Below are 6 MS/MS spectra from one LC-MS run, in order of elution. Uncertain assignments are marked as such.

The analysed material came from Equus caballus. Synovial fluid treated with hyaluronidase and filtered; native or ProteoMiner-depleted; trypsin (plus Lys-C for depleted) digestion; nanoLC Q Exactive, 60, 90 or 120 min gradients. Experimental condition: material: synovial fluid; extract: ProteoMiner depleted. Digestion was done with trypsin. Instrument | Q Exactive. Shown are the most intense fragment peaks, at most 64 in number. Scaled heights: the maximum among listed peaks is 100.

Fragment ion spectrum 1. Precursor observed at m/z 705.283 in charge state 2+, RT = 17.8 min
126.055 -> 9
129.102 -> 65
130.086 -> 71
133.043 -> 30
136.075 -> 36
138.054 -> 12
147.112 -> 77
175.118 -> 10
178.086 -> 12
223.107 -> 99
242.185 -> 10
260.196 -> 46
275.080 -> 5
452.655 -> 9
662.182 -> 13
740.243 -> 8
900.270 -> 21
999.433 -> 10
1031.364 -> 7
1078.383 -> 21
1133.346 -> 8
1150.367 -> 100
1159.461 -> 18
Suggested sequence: SYC[+57.0215]NDQSTGDIK plus a sodium ion in place of a proton (+21.982 Da), site not determined
Estimated confidence: 40%
Also possible: n/a
Labelled peaks:
129.102 → y1-H2O+
130.086 → y1-NH3+
133.043 → imm(C(cam))
136.075 → imm(Y)
147.112 → y1+
223.107 → a2+
242.185 → y2-H2O+
260.196 → y2+
275.080 → internal C[+57.0215]N
662.182 → b5+
999.433 → y9+
1133.346 → b10-NH3+
1150.367 → b10+
1159.461 → y10+

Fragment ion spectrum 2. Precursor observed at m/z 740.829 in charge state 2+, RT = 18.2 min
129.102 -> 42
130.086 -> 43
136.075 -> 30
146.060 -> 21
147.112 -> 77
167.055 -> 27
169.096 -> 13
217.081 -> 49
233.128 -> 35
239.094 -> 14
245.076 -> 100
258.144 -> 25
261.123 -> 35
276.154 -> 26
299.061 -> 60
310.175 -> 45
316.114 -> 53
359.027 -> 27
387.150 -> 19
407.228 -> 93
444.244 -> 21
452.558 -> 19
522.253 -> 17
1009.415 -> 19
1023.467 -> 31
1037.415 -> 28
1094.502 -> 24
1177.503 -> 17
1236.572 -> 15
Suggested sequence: DEAAAGAEAAASPAEK with a sodium ion in place of a proton (+21.982 Da) (unlocalised)
Estimated confidence: 40%
Also possible: n/a
Labelled peaks:
129.102 → y1-H2O+
130.086 → y1-NH3+
147.112 → y1+
169.096 → internal PA
217.081 → a2+
245.076 → b2+
258.144 → y2-H2O+
276.154 → y2+
316.114 → b3+
387.150 → b4+
444.244 → y4+
1009.415 → a12+
1023.467 → y11+
1037.415 → b12+
1094.502 → y12+
1236.572 → y14+

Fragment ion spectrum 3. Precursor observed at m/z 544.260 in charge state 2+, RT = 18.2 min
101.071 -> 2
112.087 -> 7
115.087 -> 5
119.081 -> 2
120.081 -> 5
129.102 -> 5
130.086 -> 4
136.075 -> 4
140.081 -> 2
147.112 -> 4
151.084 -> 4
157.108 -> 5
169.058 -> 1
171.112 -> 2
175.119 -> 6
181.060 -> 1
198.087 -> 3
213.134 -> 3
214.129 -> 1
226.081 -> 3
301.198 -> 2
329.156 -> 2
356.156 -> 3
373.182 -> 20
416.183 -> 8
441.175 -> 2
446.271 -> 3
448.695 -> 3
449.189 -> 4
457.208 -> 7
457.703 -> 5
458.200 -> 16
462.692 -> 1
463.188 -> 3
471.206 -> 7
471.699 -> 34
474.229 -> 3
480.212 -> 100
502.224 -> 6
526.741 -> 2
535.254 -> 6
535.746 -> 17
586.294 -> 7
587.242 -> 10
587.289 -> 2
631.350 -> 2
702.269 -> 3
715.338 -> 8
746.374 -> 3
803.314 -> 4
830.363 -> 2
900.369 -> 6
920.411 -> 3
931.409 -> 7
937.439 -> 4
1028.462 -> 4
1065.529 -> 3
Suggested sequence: unassigned

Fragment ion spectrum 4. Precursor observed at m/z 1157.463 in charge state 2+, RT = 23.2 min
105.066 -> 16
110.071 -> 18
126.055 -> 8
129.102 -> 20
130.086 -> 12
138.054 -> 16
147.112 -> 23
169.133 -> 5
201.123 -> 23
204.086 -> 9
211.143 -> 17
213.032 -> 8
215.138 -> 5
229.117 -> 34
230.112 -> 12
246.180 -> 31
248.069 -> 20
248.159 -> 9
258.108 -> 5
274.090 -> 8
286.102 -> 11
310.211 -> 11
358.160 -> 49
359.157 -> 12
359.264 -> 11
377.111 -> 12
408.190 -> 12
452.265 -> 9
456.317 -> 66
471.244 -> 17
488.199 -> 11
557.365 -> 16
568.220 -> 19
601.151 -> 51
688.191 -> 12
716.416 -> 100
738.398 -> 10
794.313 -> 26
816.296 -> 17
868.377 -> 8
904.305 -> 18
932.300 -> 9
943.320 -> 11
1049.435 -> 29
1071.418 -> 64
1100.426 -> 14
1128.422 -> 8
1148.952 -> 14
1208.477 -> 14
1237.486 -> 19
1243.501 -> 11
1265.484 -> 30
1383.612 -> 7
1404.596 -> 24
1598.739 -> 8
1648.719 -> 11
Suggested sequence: SC[+57.0215]ESDSPFPVHPGTPEC[+57.0215]C[+57.0215]TK and a sodium ion in place of a proton (+21.982 Da), position not fixed by the fragments
Estimated confidence: 90%
Also possible: n/a
Labelled peaks:
110.071 → imm(H)
129.102 → y1-H2O+
130.086 → y1-NH3+
147.112 → y1+
248.069 → b2+
248.159 → y2+
377.111 → b3+
408.190 → y3+
568.220 → y4+
601.151 → b5+
794.313 → y6+
904.305 → a8+
932.300 → b8+
1049.435 → y9+
1100.426 → a10+
1128.422 → b10+
1148.952 → precursor-NH3++
1237.486 → a11+
1265.484 → b11+

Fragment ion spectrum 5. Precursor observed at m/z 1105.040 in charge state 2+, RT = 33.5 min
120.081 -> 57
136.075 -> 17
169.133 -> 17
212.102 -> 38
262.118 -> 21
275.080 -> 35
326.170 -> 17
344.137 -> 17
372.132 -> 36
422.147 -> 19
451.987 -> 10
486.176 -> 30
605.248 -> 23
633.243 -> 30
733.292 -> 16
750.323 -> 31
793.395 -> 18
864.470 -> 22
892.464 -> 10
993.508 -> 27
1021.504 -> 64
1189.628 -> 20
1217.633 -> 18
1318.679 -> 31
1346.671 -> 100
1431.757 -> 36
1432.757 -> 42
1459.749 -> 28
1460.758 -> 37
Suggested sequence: FNVFREVEPVELPNC[+57.0215]NFV
Estimated confidence: 90%
Also possible: n/a
Labelled peaks:
120.081 → imm(F)
212.102 → internal PN
262.118 → b2+
275.080 → internal NC[+57.0215]
326.170 → internal VEP
372.132 → internal PNC[+57.0215]
422.147 → internal C[+57.0215]NF
486.176 → internal PNC[+57.0215]N
633.243 → internal PNC[+57.0215]NF
733.292 → y6-NH3+
750.323 → y6+
793.395 → b6+
864.470 → a7+
892.464 → b7+
993.508 → a8+
1021.504 → b8+
1189.628 → a10+
1217.633 → b10+
1318.679 → a11+
1346.671 → b11+
1431.757 → a12+
1432.757 → a12+ M+1
1459.749 → b12+
1460.758 → b12+ M+1

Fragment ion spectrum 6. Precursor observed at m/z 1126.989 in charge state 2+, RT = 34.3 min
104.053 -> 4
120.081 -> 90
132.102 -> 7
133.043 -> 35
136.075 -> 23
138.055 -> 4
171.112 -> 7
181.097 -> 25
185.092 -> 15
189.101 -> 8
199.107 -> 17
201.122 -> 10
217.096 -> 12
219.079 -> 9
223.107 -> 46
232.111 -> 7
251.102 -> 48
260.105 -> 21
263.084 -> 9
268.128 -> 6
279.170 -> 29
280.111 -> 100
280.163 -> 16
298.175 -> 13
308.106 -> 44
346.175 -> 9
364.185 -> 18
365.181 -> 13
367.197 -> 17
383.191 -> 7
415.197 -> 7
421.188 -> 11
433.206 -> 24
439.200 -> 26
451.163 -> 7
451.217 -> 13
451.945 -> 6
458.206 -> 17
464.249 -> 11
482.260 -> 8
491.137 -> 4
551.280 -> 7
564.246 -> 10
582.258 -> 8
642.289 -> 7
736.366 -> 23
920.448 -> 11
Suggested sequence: SYLSMVGSC[+57.0215]C[+57.0215]TSPSPTVC[+57.0215]FL
Estimated confidence: 90%
Also possible: n/a
Labelled peaks:
104.053 → imm(M)
120.081 → imm(F)
132.102 → y1+
133.043 → imm(C(cam))
136.075 → imm(Y)
171.112 → internal PT-CO
181.097 → internal PT-H2O
185.092 → internal SP
199.107 → internal PT
201.122 → internal LS
219.079 → internal SM
223.107 → a2+
232.111 → internal VC[+57.0215]-CO
251.102 → b2+
260.105 → internal VC[+57.0215]
279.170 → y2+
280.111 → internal C[+57.0215]F-CO
280.163 → internal PTV-H2O
298.175 → internal PTV
308.106 → internal C[+57.0215]F
346.175 → b3-H2O+
364.185 → b3+
383.191 → internal PSPT
421.188 → y3-H2O+
433.206 → b4-H2O+
439.200 → y3+
451.217 → b4+
458.206 → internal PTVC[+57.0215]
482.260 → internal PSPTV
564.246 → b5-H2O+
582.258 → b5+
642.289 → internal PSPTVC[+57.0215]
736.366 → y6+
920.448 → y8+